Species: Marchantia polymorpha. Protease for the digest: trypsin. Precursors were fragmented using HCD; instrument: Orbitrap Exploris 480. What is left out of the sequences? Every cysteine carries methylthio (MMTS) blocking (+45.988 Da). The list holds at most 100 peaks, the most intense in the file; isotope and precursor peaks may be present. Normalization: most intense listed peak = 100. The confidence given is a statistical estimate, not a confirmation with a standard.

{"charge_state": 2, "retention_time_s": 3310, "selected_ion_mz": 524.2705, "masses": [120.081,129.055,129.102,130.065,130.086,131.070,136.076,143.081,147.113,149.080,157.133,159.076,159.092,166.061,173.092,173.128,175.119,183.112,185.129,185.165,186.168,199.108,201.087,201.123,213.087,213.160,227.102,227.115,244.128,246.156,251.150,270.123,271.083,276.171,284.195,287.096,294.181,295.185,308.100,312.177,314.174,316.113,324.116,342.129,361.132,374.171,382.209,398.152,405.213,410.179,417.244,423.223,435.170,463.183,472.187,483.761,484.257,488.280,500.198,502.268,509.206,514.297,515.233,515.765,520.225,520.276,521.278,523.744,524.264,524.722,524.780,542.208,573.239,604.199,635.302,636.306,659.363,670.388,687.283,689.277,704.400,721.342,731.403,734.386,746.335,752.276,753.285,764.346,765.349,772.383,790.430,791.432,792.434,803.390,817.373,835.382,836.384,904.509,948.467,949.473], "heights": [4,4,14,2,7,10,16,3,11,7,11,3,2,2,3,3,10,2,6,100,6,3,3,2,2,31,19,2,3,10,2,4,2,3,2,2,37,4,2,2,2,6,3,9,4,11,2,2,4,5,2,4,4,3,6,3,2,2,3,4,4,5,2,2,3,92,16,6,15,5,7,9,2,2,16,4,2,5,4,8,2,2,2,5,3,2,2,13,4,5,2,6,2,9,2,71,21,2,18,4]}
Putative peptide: VLAEDPEFK
Reliability: 99%
Could also be: none close
Modifications: none
Error: -1.9 ppm
Matched intensity: 69%
Source protein: Plant heme peroxidase family profile domain-containing protein (AXG93_4697s1380, A0A176VQC6)
Position in protein: 500-508
Taxon: Marchantia polymorpha
Measured neutral mass: 1046.526 Da
Ion assignments: 147.113 y1, 294.181 y2, 423.223 y3, 520.276 y4, 635.302 y5, 764.346 y6, 835.382 y7, 948.467 y8, 213.160 b2, 284.195 b3, 129.102 y1-H2O, 130.086 y1-NH3, 276.171 y2-H2O, 405.213 y3-H2O, 502.268 y4-H2O, 746.335 y6-H2O, 817.373 y7-H2O, 185.165 a2, 157.133 internal LA-CO, 173.092 internal AE-CO, 185.129 internal LA, 199.108 internal PE-CO, 201.087 internal AE, 213.087 internal DP, 227.102 internal PE, 316.113 internal AED, 324.116 internal EDP-H2O, 342.129 internal EDP, 374.171 internal PEF, 120.081 Imm-F, 186.168 a2 isotope, 295.185 y2 isotope, 521.278 y4 isotope, 636.306 y5 isotope, 765.349 y6 isotope, 836.384 y7 isotope, 949.473 y8 isotope